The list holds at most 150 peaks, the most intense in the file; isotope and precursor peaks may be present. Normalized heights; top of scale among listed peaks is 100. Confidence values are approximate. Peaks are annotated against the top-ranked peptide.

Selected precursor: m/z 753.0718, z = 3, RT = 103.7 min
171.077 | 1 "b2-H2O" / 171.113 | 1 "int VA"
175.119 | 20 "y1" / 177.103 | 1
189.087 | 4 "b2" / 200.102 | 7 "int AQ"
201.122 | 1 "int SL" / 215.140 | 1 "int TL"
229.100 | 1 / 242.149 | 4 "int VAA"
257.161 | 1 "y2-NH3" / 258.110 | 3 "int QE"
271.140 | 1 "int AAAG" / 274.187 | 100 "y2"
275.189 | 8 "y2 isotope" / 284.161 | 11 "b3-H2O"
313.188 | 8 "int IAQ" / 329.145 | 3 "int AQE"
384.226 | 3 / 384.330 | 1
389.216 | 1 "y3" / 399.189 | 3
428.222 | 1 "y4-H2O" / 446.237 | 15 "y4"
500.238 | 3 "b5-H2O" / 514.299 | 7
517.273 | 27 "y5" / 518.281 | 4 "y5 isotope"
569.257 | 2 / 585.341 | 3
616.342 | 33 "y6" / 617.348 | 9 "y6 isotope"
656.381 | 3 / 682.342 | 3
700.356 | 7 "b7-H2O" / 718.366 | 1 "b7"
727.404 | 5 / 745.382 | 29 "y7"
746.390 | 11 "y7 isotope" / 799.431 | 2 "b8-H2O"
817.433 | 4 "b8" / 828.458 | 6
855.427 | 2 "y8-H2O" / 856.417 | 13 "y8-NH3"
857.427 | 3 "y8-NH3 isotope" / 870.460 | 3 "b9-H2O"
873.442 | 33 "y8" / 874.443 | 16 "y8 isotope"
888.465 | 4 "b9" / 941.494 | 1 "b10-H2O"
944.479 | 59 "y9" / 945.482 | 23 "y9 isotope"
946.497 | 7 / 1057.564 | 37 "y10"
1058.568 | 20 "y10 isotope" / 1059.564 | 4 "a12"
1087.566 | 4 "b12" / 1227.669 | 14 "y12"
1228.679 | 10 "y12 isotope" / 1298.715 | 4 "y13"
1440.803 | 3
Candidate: STLTDSLVAAAGIIAQEVAGDVR
Confidence in the match: firm
Mods: none | Mass error: -1.1 ppm | Bonds covered: 17 of 22 | From protein: Elongation factor 2 (LOS1, Q9ASR1) | Taxon: Arabidopsis thaliana | Precursor neutral mass: 2256.194 Da | Stretches of unproven order: S1-T2, L3-L7

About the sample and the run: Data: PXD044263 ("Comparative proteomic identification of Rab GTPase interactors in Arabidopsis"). The sample was sourced from Arabidopsis thaliana. Conditions of this sample: strain: Col-0; material: roots; treatment: naphthyl acetic acid; dose: 5 µM; time: 3 days after treatment (17 days growth); medium: 0.3x Murashige and Skoog, 1% sucrose, liquid; extract: anti-GFP co-immunoprecipitation of crosslinked microsomes. The protease used was trypsin. MS/MS acquired on Q Exactive.